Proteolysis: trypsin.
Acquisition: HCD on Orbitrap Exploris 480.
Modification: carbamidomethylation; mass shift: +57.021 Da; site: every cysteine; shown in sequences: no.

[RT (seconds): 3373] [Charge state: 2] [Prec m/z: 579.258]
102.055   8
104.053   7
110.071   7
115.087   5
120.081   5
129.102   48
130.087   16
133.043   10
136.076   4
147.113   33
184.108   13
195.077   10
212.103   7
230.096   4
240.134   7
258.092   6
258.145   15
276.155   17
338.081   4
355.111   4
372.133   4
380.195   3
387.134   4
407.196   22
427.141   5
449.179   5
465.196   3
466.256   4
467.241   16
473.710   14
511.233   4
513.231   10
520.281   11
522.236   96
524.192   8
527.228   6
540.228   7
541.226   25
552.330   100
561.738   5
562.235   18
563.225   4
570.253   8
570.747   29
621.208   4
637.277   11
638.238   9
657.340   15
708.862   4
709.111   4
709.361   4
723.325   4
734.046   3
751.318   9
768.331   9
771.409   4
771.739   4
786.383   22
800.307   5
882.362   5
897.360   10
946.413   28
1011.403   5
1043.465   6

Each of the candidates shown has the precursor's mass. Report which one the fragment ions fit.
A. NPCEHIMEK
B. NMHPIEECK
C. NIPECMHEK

Answer: A (NPCEHIMEK). Count of matched b and y ions: 16 for A, 4 for B and 6 for C.

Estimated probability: 99%
Matched peaks:
mz,ion
102.055,E immonium
104.053,M immonium
110.071,H immonium
129.102,y1-H2O
130.087,y1-NH3
133.043,C(cam) immonium
147.113,y1
184.108,a2
195.077,b2-NH3
212.103,b2
230.096,int PC-CO
258.092,int PC
258.145,y2-H2O
276.155,y2
355.111,b3-NH3
372.133,b3
380.195,int EHI
387.134,int PCE
407.196,y3
427.141,int CEH
465.196,y7-NH3²⁺
473.710,y7²⁺
511.233,int EHIM
513.231,y8-H2O²⁺
520.281,y4
522.236,y8²⁺
524.192,int PCEH
540.228,int CEHI
570.253,parent-H2O²⁺
570.747,parent-NH3²⁺
621.208,b5-NH3
637.277,int PCEHI
638.238,b5
657.340,y5
723.325,a6
751.318,b6
786.383,y6
882.362,b7
946.413,y7
1011.403,b8
1043.465,y8